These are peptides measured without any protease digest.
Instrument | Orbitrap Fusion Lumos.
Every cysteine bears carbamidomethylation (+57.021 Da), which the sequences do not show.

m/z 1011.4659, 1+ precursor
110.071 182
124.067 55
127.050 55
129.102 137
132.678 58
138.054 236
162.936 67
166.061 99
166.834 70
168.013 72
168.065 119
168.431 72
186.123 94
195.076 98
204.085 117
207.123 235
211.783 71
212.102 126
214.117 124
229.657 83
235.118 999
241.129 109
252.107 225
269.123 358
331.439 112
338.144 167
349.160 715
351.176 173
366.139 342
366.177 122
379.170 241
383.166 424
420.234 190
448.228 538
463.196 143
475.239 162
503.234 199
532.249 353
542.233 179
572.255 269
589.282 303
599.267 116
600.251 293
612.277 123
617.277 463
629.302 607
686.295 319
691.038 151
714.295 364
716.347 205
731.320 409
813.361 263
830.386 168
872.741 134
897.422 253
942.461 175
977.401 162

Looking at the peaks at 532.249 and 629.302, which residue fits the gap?
Gap of 97.053 observed, consistent with residue mass 97.053 for proline (P).

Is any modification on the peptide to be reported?
No modification to report.

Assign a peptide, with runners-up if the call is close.
NPGNPHNVY
Probability: 0.99

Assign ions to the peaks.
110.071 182 Imm-H
124.067 55 n/a
127.050 55 n/a
129.102 137 n/a
132.678 58 n/a
138.054 236 n/a
162.936 67 n/a
166.061 99 n/a
166.834 70 n/a
168.013 72 n/a
168.065 119 n/a
168.431 72 n/a
186.123 94 NV-CO internal
195.076 98 n/a
204.085 117 n/a
207.123 235 PH-CO internal
211.783 71 n/a
212.102 126 b2
214.117 124 NV internal
229.657 83 n/a
235.118 999 PH internal
241.129 109 a3
252.107 225 HN internal
269.123 358 b3
331.439 112 n/a
338.144 167 n/a
349.160 715 NPH internal
351.176 173 HNV internal
366.139 342 b4-NH3
366.177 122 PGNP internal
379.170 241 n/a
383.166 424 b4
420.234 190 n/a
448.228 538 PHNV internal
463.196 143 b5-NH3
475.239 162 n/a
503.234 199 PGNPH internal
532.249 353 y4
542.233 179 n/a
572.255 269 n/a
589.282 303 a6
599.267 116 b6-H2O
600.251 293 b6-NH3
612.277 123 y5-NH3
617.277 463 b6
629.302 607 y5
686.295 319 n/a
691.038 151 n/a
714.295 364 b7-NH3
716.347 205 n/a
731.320 409 b7
813.361 263 b8-NH3
830.386 168 b8
872.741 134 n/a
897.422 253 y8
942.461 175 n/a
977.401 162 n/a

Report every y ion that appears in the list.
y4, y5 and y8.

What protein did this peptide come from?
WW domain-binding protein 2 (WBP2, Q969T9, Homo sapiens), residues 233 to 241.

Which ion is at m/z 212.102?
That peak, m/z 212.102, is b2: the first 2 residues (NP), charge 1+.